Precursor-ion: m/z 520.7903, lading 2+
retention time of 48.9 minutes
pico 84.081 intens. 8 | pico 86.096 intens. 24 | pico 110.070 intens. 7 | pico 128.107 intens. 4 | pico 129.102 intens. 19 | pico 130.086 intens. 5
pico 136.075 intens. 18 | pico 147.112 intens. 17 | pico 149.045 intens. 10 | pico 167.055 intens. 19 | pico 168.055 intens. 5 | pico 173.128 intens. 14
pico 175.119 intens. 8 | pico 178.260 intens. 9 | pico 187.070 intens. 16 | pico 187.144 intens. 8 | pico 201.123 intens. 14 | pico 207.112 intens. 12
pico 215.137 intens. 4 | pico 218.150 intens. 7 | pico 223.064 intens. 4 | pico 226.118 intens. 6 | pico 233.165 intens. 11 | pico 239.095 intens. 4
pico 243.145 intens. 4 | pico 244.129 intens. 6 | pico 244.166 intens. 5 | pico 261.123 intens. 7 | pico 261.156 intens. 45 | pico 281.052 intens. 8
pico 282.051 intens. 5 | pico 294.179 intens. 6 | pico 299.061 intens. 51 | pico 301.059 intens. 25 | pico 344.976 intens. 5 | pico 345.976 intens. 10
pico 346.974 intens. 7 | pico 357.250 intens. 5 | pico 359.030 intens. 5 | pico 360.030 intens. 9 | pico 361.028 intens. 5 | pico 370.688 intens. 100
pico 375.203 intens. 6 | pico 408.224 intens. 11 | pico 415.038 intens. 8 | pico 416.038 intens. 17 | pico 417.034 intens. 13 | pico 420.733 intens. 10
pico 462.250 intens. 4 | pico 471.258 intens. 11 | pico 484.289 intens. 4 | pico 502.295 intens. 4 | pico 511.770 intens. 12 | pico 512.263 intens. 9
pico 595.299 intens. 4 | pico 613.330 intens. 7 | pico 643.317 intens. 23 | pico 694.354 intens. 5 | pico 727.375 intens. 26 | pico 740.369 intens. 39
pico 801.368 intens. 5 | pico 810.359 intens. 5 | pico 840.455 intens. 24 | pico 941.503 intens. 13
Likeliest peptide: VTINEHTVK
Confidence: 99%
Elemental formula: C45H77N13O15 | Calculated mass: 1039.5662 Da | Stretches of unproven order: T7-V8
Explained peaks: 84.081 Imm-K-NH3, 86.096 Imm-L/I, 110.070 Imm-H, 129.102 y(1)-H2O, 130.086 y(1)-NH3, 147.112 y(1), 173.128 a(2), 201.123 b(2), 420.733 y(7)^2, 462.250 y(8)-H2O^2, 471.258 y(8)^2, 484.289 y(4), 613.330 y(5), 694.354 b(6), 727.375 y(6), 840.455 y(7), 941.503 y(8)

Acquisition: Yeast (Saccharomyces cerevisiae) strains expressing HA-tagged Tom40 or a Tom40-18 variant were compared with a pdr5-deletion strain carrying the empty p426-ADH vector, four replicates each. The design likely probes proteins associated with the mitochondrial outer membrane translocase Tom40. Sample conditions: organism: Saccharomyces cerevisiae. Enzyme: trypsin. Fragmented by HCD.